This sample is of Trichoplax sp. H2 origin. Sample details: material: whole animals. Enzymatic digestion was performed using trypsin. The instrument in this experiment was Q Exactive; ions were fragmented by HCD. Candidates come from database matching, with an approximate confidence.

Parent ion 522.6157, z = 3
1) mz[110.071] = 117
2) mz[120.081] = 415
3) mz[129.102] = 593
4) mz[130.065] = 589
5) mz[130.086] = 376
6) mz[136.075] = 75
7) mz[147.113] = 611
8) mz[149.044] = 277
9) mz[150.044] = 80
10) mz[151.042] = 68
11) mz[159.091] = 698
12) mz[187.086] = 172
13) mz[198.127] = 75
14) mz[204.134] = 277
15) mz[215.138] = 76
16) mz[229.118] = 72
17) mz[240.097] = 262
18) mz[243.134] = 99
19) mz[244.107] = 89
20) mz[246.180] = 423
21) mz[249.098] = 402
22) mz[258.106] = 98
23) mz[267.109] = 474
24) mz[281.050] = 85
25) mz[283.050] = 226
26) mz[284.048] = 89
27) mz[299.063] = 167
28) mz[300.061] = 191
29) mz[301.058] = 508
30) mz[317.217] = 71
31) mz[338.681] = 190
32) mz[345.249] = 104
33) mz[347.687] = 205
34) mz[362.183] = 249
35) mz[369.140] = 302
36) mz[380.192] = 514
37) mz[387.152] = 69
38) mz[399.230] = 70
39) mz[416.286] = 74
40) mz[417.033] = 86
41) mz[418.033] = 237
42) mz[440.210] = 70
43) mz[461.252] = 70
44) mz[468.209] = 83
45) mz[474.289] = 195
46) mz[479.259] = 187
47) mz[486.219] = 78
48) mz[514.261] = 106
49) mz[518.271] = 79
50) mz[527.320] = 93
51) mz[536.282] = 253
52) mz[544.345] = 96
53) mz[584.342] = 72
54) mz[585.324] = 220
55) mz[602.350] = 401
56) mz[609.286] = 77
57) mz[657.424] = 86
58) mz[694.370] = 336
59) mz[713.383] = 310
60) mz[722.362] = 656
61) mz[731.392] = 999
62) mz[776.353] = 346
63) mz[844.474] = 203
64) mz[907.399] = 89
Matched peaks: y1 at 147.11; y2 at 246.18; y3 at 345.25; y4 at 474.29; y5 at 602.35; y6 at 731.39; y7 at 844.47; b2 at 267.11; b3 at 380.19; b4 at 479.26; b5 at 536.28; b6 at 722.36; y1-H2O at 129.10; y1-NH3 at 130.09; y5-H2O at 584.34; y5-NH3 at 585.32; y6-H2O at 713.38; b2-H2O at 249.10; b3-H2O at 362.18; b4-H2O at 461.25; b5-H2O at 518.27; a6 at 694.37; LE-CO internal at 215.14; EV internal at 229.12; EQ-H2O internal at 240.10; LE internal at 243.13; GW internal at 244.11; EQ internal at 258.11; EQE-H2O internal at 369.14; EQE internal at 387.15; EQEV internal at 486.22; imm. H at 110.07; imm. W at 159.09
Call: EHIVGWLEQEVVK
Estimated confidence: very strong, 99%
PTMs: none; Theoretical neutral mass: 1564.8249 Da; Precursor mass error: +0.2 ppm; Intensity explained: 65%; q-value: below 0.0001; Precursor neutral mass: 1564.825 Da